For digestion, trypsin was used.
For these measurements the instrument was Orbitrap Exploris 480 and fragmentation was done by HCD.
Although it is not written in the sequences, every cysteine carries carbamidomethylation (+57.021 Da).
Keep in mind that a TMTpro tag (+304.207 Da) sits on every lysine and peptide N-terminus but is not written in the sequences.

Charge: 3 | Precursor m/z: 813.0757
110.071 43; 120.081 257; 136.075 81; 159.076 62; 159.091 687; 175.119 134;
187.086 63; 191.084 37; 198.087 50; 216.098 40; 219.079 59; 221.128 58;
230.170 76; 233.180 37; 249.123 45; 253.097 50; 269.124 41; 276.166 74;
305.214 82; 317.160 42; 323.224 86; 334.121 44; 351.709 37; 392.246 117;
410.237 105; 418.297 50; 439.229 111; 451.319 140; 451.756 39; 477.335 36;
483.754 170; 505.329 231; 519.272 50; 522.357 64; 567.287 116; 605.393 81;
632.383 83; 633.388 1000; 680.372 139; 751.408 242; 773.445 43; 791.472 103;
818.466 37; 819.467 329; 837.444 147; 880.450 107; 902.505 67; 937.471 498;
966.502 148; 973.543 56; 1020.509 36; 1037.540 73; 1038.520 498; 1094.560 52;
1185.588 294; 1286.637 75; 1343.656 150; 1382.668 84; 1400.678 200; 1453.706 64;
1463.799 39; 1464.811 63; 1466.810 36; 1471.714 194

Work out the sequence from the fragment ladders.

With m/z 813.0757 and charge 3+, the precursor has a neutral mass of 2436.205 Da.

y ions read from the C-terminal end; the starting point is water plus a proton (19.018):
y1 175.119: +156.101 = R
y2 276.166: +101.047 = T
y3 439.229: +163.063 = Y
y4 567.287: +128.058 = Q
y5 680.372: +113.085 = L/I
y6 751.408: +71.036 = A
y7 880.450: +129.042 = E
y8 937.471: +57.021 = G
y9 1038.520: +101.049 = T
y10 1185.588: +147.068 = F
y11 1286.637: +101.049 = T
y12 1343.656: +57.019 = G
y13 1400.678: +57.022 = G
y14 1471.714: +71.036 = A
MH+ exceeds the last y ion by 965.50, corresponding to a stretch that the mass alone does not identify

b ions: N-terminus first, starting mass one proton (1.007):
b1 392.246: +391.239 = S with the terminal +304.21
b2 505.329: +113.083 = L/I
b3 633.388: +128.059 = Q
b4 819.467: +186.079 = W
b5 966.502: +147.035 = M(+15.99)
b6 1037.540: +71.038 = A
b7 1094.560: +57.020 = G

Match: SLQWM(+15.99)AGGTFTGEALQYTR, calculated mass 2436.207 Da. The steps do not tell L from I, so the letters chosen there are not shown by the ladders.

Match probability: 99%
Fragment annotation: 633.388 (b3); 159.091 (immonium W); 937.471 (y8); 1038.520 (y9); 819.467 (b4); 1185.588 (y10); 120.081 (immonium F); 751.408 (y6); 505.329 (b2); 1400.678 (y13); 1471.714 (y14); 1343.656 (y12); 966.502 (b5); 680.372 (y5); 175.119 (y1); 392.246 (b1); 567.287 (y4); 439.229 (y3); 880.450 (y7); 791.472 (a4); 1382.668 (b10-NH3); 305.214 (whole tag); 605.393 (a3); 136.075 (immonium Y); 1286.637 (y11); 276.166 (y2); 1037.540 (b6); 902.505 (b5-CH4SO); 1453.706 (y14-H2O); 159.076 (internal GT); 219.079 (internal M(+15.99)A); 221.128 (internal TF-CO); 973.543 (b6-CH4SO); 1094.560 (b7); 198.087 (internal GGT-H2O); 249.123 (internal TF); 334.121 (internal WM(+15.99)); 216.098 (internal GGT); 191.084 (internal M(+15.99)A-CO); 477.335 (a2); 1020.509 (b6-NH3)